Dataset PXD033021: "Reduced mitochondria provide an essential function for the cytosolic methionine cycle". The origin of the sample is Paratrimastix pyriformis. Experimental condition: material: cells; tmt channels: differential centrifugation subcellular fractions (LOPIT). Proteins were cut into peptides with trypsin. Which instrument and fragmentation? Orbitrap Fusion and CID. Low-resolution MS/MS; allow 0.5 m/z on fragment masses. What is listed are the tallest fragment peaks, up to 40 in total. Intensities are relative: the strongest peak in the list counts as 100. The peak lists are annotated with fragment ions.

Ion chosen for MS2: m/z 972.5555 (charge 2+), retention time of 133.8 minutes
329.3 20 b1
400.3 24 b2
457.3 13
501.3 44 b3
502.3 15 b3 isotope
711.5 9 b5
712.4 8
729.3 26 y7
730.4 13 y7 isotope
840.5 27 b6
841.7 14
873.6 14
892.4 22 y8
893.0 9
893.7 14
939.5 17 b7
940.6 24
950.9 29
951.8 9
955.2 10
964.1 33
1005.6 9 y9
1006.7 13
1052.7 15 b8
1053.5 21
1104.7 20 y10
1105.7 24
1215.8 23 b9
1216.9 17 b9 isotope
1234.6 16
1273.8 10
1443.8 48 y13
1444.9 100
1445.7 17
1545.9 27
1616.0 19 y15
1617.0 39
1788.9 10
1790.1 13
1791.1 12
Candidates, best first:
1. [TMT6plex]-VATPLEVLYGPETVAR [99%]
Theoretical neutral mass: 1943.0931 Da | Matched intensity: 43% | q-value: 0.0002 | From protein: tRNA threonylcarbamoyladenosine dehydratase 2 (PAPYR_2834, A0ABQ8UP67) | Taxon: Paratrimastix pyriformis | Precursor neutral mass: 1943.096 Da | Residues whose order the peaks leave open: P4-L5, G10-R16